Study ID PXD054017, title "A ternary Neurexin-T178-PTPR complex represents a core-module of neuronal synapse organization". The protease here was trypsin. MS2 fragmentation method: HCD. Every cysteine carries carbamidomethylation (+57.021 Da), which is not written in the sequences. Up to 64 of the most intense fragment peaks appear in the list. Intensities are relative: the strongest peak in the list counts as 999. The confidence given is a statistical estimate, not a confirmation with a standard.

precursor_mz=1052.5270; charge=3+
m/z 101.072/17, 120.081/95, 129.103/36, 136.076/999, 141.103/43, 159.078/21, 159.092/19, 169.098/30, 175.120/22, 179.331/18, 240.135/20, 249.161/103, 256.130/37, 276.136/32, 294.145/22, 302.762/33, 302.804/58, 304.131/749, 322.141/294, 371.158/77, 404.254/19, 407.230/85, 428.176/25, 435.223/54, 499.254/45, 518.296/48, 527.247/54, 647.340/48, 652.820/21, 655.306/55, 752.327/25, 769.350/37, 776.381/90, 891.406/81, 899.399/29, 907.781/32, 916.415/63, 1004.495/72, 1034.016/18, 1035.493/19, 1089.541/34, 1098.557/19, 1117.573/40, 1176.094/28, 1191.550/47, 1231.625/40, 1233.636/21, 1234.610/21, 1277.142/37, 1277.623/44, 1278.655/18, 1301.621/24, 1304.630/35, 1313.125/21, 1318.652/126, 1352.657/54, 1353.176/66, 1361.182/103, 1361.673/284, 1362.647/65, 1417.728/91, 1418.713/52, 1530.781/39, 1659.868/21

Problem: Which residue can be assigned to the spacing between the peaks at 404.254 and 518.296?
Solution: The observed gap, 114.042, agrees with the residue mass of asparagine (N), 114.043.

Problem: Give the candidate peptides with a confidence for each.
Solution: ASYIPASDGVQNFFQIVSNLLDEENKEK (confidence 0.99)

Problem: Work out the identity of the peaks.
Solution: 404.25 = y(3), 518.30 = y(4), 647.34 = y(5), 776.38 = y(6), 891.41 = y(7), 1004.50 = y(8), 1117.57 = y(9), 1231.63 = y(10), 1318.65 = y(11), 1417.73 = y(12), 1034.02 = y(17)(2+), 1176.09 = y(20)(2+), 1233.64 = y(21)(2+), 1277.14 = y(22)(2+), 1361.18 = y(24)(2+), 159.08 = b(2), 322.14 = b(3), 435.22 = b(4), 1089.54 = b(11), 129.10 = y(1)-H2O, 1301.62 = y(11)-NH3, 1352.66 = y(24)-NH3(2+), 304.13 = b(3)-H2O, 294.15 = a(3), 407.23 = a(4), 141.10 = int. PA-CO, 169.10 = int. PA, 256.13 = int. PAS, 276.14 = int. FQ, 371.16 = int. PASD, 428.18 = int. PASDG, 527.25 = int. PASDGV, 101.07 = imm. Q, 120.08 = imm. F, 136.08 = imm. Y, 1361.67 = y(24)(2+) M+1

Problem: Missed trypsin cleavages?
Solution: The sequence shows 1: after K26.

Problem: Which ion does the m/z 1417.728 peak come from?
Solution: Identity of m/z 1417.728: y(12) - the last 12 residues (VSNLLDEENKEK), charge 1+.

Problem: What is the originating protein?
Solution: Adhesion G protein-coupled receptor B3 (Adgrb3, Q80ZF8, Mus musculus), residues 633 to 660 (other genes whose proteins hold it: 1).

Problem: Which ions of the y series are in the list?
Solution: y3, y4, y5, y6, y7, y8, y9, y10, y11, y12, y17, y20, y21, y22 and y24.